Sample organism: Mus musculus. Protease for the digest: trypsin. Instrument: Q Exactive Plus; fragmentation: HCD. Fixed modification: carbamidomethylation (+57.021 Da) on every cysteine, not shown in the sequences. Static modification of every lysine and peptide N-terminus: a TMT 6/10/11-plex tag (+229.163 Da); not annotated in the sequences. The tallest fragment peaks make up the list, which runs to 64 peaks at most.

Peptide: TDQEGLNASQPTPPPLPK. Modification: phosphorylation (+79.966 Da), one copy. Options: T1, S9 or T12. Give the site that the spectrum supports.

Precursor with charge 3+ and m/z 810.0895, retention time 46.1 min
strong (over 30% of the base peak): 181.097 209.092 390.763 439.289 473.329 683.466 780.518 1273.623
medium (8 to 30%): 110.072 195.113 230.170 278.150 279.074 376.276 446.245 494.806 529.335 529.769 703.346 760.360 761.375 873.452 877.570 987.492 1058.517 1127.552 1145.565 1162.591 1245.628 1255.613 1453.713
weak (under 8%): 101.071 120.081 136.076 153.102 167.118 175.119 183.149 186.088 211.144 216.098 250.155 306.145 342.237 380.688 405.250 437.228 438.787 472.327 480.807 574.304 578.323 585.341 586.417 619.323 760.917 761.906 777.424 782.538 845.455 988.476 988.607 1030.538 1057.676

Ion evidence (y8++ at 578.323, b9+ at 1145.565 and b10+ at 1273.623) fits T12, not S9. The assignment to T12 agrees with b5+ at 760.360, b6+ at 873.452 and b10+ at 1273.623, while the assignment to T1 does not. The modification sits at T12, so the peptide is TDQEGLNASQPT[Phospho]PPPLPK.

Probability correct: 99%
Identified fragments: 101.071 -> imm(Q); 167.118 -> int PP-CO; 183.149 -> int PL-CO; 186.088 -> int NA; 195.113 -> int PP; 211.144 -> int PL; 216.098 -> int SQ; 230.170 -> cleaved tag; 279.074 -> int PT[Phospho]; 342.237 -> y4++; 376.276 -> y1+; 390.763 -> y5++; 405.250 -> int PPPL; 439.289 -> y6++; 446.245 -> b2+; 473.329 -> y2+; 480.807 -> y7-H3PO4++; 529.335 -> y8-H3PO4++; 574.304 -> b3+; 578.323 -> y8++; 586.417 -> y3+; 683.466 -> y4+; 703.346 -> b4+; 760.360 -> b5+; 777.424 -> precursor-H3PO4+++; 780.518 -> y5+; 845.455 -> a6+; 873.452 -> b6+; 877.570 -> y6+; 987.492 -> b7+; 1127.552 -> b9-H2O+; 1145.565 -> b9+; 1245.628 -> a10+; 1255.613 -> b10-H2O+; 1273.623 -> b10+; 1453.713 -> b12-H3PO4+